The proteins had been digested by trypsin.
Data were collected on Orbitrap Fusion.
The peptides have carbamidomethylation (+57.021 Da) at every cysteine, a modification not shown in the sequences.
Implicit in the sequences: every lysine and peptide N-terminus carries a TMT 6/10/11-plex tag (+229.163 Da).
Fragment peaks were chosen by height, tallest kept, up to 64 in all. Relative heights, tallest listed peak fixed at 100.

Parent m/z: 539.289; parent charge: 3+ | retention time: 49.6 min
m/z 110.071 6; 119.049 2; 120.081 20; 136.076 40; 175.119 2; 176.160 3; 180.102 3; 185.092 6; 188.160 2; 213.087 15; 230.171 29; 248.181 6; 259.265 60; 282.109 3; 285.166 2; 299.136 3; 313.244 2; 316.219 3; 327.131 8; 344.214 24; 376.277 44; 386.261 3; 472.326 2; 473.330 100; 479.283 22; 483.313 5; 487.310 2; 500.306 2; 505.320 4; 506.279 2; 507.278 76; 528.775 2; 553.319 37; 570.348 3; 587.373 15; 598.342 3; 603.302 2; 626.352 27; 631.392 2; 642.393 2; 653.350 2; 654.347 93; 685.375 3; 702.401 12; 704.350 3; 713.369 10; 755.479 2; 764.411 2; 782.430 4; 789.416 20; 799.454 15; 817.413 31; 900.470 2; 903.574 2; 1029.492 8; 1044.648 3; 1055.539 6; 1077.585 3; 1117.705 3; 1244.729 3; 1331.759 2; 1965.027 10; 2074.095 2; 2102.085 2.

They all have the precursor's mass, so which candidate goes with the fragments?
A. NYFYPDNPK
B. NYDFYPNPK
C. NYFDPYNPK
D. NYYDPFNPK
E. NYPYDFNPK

Candidate A. Matching the b and y ions to the spectrum gives 10 for A, 6 for B, 7 for C, 6 for D and 6 for E.

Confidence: confident, 99%
Ion assignments: 120.081 is imm. F; 136.076 is imm. Y; 185.092 is internal PD-CO; 213.087 is internal PD; 230.171 is whole tag; 316.219 is a1; 327.131 is internal PDN; 344.214 is b1; 376.277 is y1; 473.330 is y2; 479.283 is a2; 507.278 is b2; 570.348 is y3-NH3; 587.373 is y3; 626.352 is a3; 654.347 is b3; 685.375 is y4-NH3; 702.401 is y4; 782.430 is y5-NH3; 789.416 is a4; 799.454 is y5; 817.413 is b4; 1029.492 is b6